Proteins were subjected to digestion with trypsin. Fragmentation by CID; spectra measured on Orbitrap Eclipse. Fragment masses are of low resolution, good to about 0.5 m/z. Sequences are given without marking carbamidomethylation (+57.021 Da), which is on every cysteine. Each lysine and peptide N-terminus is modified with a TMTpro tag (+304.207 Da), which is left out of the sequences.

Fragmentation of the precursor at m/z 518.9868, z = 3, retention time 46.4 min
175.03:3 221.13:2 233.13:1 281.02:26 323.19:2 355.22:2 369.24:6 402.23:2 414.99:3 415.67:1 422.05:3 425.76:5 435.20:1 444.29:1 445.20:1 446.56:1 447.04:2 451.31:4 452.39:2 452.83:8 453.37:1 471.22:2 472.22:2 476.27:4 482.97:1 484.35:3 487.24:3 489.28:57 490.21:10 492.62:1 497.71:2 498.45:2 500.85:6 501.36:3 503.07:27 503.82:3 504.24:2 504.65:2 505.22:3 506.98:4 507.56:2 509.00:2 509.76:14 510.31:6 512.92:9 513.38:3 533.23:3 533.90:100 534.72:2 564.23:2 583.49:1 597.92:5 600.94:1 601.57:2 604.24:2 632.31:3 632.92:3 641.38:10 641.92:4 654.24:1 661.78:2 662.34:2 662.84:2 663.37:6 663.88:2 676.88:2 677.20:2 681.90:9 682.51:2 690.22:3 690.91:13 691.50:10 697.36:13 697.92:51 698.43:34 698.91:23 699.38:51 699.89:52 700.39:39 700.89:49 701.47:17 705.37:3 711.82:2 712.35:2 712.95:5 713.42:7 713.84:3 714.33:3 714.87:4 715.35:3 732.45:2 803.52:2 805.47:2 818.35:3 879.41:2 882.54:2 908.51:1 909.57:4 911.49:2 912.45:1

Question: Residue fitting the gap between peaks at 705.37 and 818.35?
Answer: Taking the difference yields 112.98, in agreement with leucine or isoleucine (L/I), residue mass 113.08.

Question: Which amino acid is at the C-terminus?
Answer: R, that is, arginine.

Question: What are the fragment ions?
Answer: y1+ 175.03, y4+ 489.28, y4+ isotope 490.21, p-H2O+++ 512.92, b4++ 533.90, b5++ 597.92, b6++ 641.38, b7-H2O++ 681.90, b7++ 690.91, y6+ 705.37, y7+ 818.35

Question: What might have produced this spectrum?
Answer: KLTDQSVR, firm

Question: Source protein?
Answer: Integral membrane protein (KY5_3601c, A0A291QAA5), residues 129 to 136.

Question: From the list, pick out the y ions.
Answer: y1, y4, y6 and y7.

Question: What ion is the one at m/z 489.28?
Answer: What appears at m/z 489.28 is y4+, namely the last 4 residues (QSVR), charge 1+.

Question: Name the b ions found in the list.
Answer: b4, b5, b6 and b7.